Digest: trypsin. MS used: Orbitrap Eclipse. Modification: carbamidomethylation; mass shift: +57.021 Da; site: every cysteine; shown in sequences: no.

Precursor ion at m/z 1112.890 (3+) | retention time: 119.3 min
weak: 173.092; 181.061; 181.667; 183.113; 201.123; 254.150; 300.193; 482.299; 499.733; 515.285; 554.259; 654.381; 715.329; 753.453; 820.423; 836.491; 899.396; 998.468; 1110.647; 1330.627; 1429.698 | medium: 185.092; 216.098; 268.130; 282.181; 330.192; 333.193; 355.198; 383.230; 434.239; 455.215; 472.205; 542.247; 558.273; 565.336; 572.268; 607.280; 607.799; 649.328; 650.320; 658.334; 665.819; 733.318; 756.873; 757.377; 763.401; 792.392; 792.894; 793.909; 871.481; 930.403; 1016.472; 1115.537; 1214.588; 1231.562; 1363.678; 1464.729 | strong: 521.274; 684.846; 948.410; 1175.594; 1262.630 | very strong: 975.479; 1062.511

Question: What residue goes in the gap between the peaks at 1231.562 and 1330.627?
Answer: The residue matching the gap of 99.065 is valine (V), residue mass 99.068.

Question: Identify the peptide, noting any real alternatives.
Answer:
  SQPSTAN[+0.9840]GGFPSVVVTAVTATTSISPDIESTWK 90%

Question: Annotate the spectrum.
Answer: 1062.511 y9; 975.479 y8; 1262.630 y11; 1175.594 y10; 948.410 b10; 521.274 y4; 650.320 y5; 216.098 b2; 282.181 internal-VVT-H2O; 472.205 internal-PSTAN[+0.9840]; 1363.678 y12; 763.401 y6; 1231.562 b13; 1464.729 y13; 930.403 b10-H2O; 455.215 internal-PDIE; 333.193 y2; 542.247 internal-PDIES; 572.268 b6; 185.092 internal-PS; 434.239 y3; 383.230 internal-PSVV; 1330.627 b14; 482.299 internal-PSVVV; 554.259 b6-H2O; 201.123 internal-VT; 1429.698 b15; 183.113 internal-VT-H2O; 173.092 internal-TA; 300.193 internal-VVT

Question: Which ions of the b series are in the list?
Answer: b2, b6, b10, b13, b14 and b15.

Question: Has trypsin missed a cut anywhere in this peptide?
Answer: Zero.

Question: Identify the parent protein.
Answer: 3-oxoacyl-[acyl-carrier-protein] synthase 1 (kasA, P9WQD9), residues 2 to 34.